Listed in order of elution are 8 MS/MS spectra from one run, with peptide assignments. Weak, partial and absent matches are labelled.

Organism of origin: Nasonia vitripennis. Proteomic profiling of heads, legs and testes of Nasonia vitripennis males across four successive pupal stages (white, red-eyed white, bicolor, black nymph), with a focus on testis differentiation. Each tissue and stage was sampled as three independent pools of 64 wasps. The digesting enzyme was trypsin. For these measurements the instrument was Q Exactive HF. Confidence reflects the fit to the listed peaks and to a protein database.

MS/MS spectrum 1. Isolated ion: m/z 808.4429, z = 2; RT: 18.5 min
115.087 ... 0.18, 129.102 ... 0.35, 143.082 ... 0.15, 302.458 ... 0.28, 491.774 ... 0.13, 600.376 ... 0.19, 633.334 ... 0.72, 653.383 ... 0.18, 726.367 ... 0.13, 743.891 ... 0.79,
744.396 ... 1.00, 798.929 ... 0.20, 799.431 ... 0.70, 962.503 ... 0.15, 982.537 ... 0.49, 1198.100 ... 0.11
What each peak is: 633.334 -> y5, 962.503 -> y8, 653.383 -> b5, 982.537 -> b8, 491.774 -> b8^2, 129.102 -> y1-18, 726.367 -> b12-17^2, 798.929 -> prec-18^2, 799.431 -> prec-17^2
Matches:
  RRKPDTIDVQQMK via the M+1 peak	60%
  none of these	40%

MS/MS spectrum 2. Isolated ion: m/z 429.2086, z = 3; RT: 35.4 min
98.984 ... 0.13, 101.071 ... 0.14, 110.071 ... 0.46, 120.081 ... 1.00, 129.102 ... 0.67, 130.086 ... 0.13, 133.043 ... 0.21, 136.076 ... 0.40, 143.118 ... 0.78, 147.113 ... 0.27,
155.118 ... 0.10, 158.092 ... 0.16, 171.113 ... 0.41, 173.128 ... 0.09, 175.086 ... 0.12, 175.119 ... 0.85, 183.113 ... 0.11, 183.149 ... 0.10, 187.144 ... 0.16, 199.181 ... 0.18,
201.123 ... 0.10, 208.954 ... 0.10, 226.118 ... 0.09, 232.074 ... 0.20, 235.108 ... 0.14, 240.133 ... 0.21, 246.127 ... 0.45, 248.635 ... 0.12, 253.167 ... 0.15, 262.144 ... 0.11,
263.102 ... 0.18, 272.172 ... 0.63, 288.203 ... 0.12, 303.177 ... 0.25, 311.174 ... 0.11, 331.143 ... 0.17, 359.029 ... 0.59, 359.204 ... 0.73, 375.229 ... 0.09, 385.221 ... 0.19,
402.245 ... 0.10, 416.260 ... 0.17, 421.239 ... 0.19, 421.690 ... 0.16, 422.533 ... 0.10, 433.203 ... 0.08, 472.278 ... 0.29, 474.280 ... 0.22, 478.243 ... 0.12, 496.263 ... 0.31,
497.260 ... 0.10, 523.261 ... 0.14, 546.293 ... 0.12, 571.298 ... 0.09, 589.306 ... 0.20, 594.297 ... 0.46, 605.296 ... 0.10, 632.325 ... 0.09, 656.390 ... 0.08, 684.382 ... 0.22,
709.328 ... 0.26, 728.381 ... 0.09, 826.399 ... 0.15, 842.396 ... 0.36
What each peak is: 175.119 -> y1, 359.204 -> y3, 496.263 -> y4, 248.635 -> y4^2, 842.396 -> y7, 478.243 -> y8^2, 171.113 -> b2, 331.143 -> b3, 158.092 -> y1-17, 143.118 -> a2, 110.071 -> imm(H), 133.043 -> imm(C(cam))
Matches:
  VAC[Carbamidomethyl]IGAW[Dioxidation]HPSR	85%
  none of these	15%
Modifications: carbamidomethylation on C3 and dioxidation on W7
Share of listed intensity explained: 30%
Bond coverage: 6 of 10
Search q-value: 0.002

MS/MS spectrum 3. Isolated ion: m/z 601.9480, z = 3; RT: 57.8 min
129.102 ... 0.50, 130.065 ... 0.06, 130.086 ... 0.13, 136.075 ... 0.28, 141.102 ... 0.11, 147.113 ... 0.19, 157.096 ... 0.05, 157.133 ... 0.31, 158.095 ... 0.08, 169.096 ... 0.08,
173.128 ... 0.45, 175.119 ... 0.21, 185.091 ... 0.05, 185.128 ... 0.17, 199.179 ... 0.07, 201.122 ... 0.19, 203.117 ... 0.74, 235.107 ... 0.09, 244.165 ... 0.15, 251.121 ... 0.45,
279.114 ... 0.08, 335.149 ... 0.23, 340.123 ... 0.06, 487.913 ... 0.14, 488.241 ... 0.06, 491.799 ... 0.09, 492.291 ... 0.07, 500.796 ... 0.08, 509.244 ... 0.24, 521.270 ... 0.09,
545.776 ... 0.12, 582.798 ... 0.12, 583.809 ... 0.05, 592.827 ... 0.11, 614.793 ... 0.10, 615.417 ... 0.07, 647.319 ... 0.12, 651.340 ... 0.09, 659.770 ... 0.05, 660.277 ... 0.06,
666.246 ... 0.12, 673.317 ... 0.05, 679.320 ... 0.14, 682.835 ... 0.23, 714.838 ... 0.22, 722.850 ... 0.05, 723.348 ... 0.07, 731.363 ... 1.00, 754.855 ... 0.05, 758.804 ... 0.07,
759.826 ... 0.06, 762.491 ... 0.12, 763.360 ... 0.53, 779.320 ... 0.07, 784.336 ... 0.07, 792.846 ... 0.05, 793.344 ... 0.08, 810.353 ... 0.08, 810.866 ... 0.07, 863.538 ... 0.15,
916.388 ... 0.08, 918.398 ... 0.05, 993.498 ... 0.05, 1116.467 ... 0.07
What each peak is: 175.119 -> y1, 335.149 -> y2, 666.246 -> y5, 779.320 -> y6, 916.388 -> y7, 1116.467 -> y9, 659.770 -> y10^2, 759.826 -> y12^2, 810.353 -> y13^2, 185.128 -> b2, 158.095 -> y1-17, 157.133 -> a2, 660.277 -> y10^2 13C
Matches:
  ALTTVW[Oxidation]AEHLSEDC[Carbamidomethyl]R	90%
Modifications: oxidation on W6 and carbamidomethylation on C14
Share of listed intensity explained: 16%
Bond coverage: 9 of 14
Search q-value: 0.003

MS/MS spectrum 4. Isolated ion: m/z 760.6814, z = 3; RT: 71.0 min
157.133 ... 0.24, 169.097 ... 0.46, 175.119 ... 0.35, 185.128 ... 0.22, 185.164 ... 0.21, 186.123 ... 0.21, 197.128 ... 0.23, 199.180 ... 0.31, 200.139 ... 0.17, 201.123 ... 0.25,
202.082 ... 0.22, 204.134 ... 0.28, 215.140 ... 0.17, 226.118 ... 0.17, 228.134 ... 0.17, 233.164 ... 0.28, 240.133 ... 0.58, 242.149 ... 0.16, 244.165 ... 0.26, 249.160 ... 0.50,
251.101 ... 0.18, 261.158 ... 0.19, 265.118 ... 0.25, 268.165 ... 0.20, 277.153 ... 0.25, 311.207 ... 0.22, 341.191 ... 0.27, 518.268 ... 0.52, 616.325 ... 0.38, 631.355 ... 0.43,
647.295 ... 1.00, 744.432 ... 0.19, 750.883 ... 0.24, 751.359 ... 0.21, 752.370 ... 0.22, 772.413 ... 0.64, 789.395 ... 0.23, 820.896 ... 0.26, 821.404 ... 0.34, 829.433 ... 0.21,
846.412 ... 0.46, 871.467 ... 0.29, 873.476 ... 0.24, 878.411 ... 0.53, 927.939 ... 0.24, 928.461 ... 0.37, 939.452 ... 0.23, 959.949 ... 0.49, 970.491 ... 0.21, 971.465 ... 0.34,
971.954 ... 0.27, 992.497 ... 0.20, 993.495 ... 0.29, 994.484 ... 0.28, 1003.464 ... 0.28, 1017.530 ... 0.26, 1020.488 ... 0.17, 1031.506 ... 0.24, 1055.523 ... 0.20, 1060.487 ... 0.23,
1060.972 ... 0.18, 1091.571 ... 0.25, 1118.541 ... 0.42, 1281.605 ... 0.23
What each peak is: 175.119 -> y1, 518.268 -> y5, 631.355 -> y6, 744.432 -> y7, 873.476 -> y8, 820.896 -> y14^2, 878.411 -> y15^2, 959.949 -> y16^2, 1003.464 -> y17^2, 1060.487 -> y18^2, 846.412 -> y15-64^2, 927.939 -> y16-64^2, 971.465 -> y17-64^2, 821.404 -> y14^2 13C
Matches:
  ASNSYDM[Oxidation]FMRGEEIISGAQR via the M+2 peak	50%
  ASNSYDMFM[Oxidation]RGEEIISGAQR via the M+2 peak	45%

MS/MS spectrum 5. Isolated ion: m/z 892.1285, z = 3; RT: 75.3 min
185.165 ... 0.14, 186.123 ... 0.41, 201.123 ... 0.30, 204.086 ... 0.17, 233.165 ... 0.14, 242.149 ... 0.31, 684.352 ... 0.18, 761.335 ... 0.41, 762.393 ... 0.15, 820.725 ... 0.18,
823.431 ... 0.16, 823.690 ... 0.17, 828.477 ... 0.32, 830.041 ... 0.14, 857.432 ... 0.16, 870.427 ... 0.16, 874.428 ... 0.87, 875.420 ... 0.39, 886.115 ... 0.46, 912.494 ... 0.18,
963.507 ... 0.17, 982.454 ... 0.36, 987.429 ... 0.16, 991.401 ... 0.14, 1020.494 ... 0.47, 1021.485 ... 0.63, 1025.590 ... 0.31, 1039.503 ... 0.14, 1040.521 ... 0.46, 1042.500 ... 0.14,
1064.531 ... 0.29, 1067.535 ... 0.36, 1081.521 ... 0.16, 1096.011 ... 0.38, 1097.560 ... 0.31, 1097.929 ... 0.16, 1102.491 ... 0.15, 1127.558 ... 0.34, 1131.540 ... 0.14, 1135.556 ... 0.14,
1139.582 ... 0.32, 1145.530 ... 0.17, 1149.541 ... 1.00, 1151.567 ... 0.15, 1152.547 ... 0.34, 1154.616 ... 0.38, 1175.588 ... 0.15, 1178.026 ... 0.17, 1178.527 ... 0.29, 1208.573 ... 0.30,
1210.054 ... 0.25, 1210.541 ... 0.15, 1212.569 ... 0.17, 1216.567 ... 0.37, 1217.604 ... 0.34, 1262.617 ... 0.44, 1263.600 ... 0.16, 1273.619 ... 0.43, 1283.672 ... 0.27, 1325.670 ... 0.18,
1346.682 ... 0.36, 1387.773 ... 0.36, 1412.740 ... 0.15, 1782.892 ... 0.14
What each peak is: 762.393 -> y6, 1020.494 -> y8, 1149.541 -> y9, 1262.617 -> y10, 982.454 -> y16^2, 1096.011 -> y18^2, 1152.547 -> y19^2, 1216.567 -> y20^2, 912.494 -> b8, 1025.590 -> b9, 1154.616 -> b10, 1283.672 -> b11, 1782.892 -> b15, 874.428 -> y7-17, 1131.540 -> y9-18, 233.165 -> b4-18^2, 886.115 -> prec-17^3
Matches:
  KLQLNISDLEEQLEEEETTRQK via the M+1 peak	90%
Modifications: none
Share of listed intensity explained: 36%
Bond coverage: 13 of 21
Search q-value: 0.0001

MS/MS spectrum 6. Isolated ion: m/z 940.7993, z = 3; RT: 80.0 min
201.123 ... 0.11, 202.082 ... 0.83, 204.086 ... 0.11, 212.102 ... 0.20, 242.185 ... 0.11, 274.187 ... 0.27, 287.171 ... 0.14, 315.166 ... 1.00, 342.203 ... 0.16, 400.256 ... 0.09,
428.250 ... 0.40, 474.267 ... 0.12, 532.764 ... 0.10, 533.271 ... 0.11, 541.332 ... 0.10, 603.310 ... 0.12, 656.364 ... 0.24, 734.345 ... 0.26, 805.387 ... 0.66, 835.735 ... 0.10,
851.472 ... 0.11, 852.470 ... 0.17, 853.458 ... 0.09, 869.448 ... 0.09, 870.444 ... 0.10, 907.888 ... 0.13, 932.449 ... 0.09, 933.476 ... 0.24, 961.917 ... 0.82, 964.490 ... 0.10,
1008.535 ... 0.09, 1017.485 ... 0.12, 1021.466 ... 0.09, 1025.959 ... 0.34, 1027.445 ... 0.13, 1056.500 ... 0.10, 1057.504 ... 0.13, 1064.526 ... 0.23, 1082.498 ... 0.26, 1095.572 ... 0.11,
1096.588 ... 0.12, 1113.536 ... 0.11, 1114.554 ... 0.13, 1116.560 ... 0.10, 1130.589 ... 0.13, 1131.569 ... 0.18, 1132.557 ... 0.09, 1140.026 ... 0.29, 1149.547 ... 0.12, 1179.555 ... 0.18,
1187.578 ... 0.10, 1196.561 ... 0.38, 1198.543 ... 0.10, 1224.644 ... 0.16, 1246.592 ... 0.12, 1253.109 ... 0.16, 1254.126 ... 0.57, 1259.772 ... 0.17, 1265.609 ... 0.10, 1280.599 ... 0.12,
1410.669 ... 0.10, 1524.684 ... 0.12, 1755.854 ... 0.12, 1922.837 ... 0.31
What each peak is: 274.187 -> y2, 474.267 -> y4, 603.310 -> y5, 734.345 -> y6, 805.387 -> y7, 933.476 -> y8, 1064.526 -> y9, 532.764 -> y9^2, 1179.555 -> y10, 1280.599 -> y11, 1524.684 -> y13, 1922.837 -> y16, 961.917 -> y16^2, 1025.959 -> y17^2, 1082.498 -> y18^2, 1140.026 -> y19^2, 1196.561 -> y20^2, 1253.109 -> y21^2, 835.735 -> y21^3, 202.082 -> b2, 315.166 -> b3, 428.250 -> b4, 541.332 -> b5, 656.364 -> b6, 1755.854 -> b15, 1187.578 -> y20-18^2, 287.171 -> a3, 400.256 -> a4, 242.185 -> IK internal, 342.203 -> ILD internal
Matches:
  SNIILDIKPWDDETDMKAMEAEVR via the M+1 peak	99%
Modifications: none
Share of listed intensity explained: 65%
Bond coverage: 17 of 23
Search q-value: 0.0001

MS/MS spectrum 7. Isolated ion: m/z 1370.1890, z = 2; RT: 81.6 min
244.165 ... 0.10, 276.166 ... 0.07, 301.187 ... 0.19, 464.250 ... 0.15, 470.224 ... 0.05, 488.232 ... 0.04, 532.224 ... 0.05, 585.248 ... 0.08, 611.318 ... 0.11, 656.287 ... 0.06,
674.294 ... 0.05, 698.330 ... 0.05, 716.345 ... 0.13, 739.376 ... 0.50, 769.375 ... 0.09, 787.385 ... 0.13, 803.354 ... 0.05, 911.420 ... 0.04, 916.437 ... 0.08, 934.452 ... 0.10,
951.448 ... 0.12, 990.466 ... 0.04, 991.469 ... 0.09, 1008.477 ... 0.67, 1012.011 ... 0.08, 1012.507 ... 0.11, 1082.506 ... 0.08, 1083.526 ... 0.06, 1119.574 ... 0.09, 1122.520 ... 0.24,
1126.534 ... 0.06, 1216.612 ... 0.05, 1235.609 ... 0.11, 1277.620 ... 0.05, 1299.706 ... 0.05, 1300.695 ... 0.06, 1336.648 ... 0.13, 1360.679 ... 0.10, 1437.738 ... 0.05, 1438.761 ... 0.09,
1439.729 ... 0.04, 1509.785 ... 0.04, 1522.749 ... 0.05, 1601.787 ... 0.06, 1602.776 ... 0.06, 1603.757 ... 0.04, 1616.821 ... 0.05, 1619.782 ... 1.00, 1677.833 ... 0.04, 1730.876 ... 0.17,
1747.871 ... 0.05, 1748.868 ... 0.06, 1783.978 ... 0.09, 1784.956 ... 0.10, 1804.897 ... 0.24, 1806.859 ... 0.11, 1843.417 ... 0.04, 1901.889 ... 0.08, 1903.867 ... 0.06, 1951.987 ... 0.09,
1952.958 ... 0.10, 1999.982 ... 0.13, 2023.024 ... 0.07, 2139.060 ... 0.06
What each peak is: 244.165 -> y2, 301.187 -> y3, 464.250 -> y4, 611.318 -> y5, 739.376 -> y7, 911.420 -> y9, 1008.477 -> y10, 1122.520 -> y11, 1235.609 -> y12, 1336.648 -> y13, 1522.749 -> y14, 1619.782 -> y15, 1747.871 -> y16, 1804.897 -> y17, 1951.987 -> y18, 2023.024 -> y19, 1012.011 -> y19^2, 1277.620 -> y24^2, 488.232 -> b5, 716.345 -> b7, 787.385 -> b8, 934.452 -> b9, 991.469 -> b10, 1119.574 -> b11, 1216.612 -> b12, 1616.821 -> b15, 1730.876 -> b16, 1999.982 -> b19, 990.466 -> y10-18, 1601.787 -> y15-18, 1602.776 -> y15-17, 470.224 -> b5-18, 698.330 -> b7-18, 769.375 -> b8-18, 916.437 -> b9-18, 1360.679 -> prec-18^2, 1012.507 -> y19^2 13C, 1748.868 -> y16 13C
Matches:
  ALSESLDAFGKPWTLNPGDGAFYGPK via the M+1 peak	99%
Modifications: none
Share of listed intensity explained: 76%
Bond coverage: 18 of 25
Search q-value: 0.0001

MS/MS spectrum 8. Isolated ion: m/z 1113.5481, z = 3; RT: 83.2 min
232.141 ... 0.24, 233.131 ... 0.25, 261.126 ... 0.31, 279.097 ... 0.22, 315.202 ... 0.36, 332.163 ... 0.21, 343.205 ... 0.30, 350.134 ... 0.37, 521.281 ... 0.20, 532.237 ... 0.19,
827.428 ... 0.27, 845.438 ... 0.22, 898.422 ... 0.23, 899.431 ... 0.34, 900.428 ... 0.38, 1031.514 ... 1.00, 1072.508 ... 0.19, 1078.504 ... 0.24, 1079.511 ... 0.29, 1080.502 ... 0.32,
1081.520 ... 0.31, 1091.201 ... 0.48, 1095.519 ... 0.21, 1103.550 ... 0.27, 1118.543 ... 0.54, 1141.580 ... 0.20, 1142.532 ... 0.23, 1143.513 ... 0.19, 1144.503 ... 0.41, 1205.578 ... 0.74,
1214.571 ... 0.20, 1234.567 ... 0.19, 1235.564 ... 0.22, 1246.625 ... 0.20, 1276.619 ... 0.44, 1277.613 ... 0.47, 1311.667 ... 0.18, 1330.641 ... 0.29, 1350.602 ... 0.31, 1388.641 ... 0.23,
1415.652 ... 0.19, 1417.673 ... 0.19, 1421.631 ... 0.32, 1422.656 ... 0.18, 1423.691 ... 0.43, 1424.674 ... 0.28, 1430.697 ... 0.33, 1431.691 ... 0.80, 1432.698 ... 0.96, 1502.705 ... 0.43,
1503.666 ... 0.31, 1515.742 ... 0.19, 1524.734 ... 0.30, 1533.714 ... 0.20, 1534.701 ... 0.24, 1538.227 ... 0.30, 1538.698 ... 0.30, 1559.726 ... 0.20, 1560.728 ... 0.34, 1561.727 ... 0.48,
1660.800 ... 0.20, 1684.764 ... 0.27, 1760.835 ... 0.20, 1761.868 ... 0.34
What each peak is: 315.202 -> y3, 1031.514 -> y9, 1118.543 -> y10, 1205.578 -> y11, 1276.619 -> y12, 1423.691 -> y13, 1524.734 -> y14, 1684.764 -> y15, 899.431 -> y16^2, 1141.580 -> b10, 827.428 -> b15^2, 1560.728 -> b28^2, 1430.697 -> y26-18^2, 1277.613 -> y12 13C
Matches:
  C[Carbamidomethyl]VEATKPLLEAVDNLC[Carbamidomethyl]TFASSPEFTNQPAK via the M+1 peak	90%
Modifications: carbamidomethylation on C1 and carbamidomethylation on C16
Share of listed intensity explained: 30%
Bond coverage: 11 of 29
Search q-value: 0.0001